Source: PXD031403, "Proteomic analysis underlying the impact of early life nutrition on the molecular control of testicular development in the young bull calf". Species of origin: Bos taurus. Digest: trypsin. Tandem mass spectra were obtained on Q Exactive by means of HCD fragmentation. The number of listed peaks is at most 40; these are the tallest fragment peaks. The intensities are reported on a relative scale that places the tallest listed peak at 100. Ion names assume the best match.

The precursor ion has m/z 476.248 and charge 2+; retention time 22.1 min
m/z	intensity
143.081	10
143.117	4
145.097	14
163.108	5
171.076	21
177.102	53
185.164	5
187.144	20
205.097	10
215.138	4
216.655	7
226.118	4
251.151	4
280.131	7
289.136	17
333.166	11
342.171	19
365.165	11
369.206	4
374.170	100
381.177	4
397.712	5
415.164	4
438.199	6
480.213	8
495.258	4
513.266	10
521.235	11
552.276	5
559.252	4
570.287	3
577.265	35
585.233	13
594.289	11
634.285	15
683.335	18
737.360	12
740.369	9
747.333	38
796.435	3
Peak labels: 495.258: y4; 552.276: y5; 737.360: y7; 215.138: b2; 187.144: a2
Top candidate: TLNAGAYNK [probable]
Chemical formula: C41H66N12O14
Theoretical neutral mass: 950.4821 Da
Intensity explained: 8%
Bond coverage: 3 of 8
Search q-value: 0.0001
Protein match: Palmitoyl-protein thioesterase 1 (PPT1, P45478)
Protein's organism: Bos taurus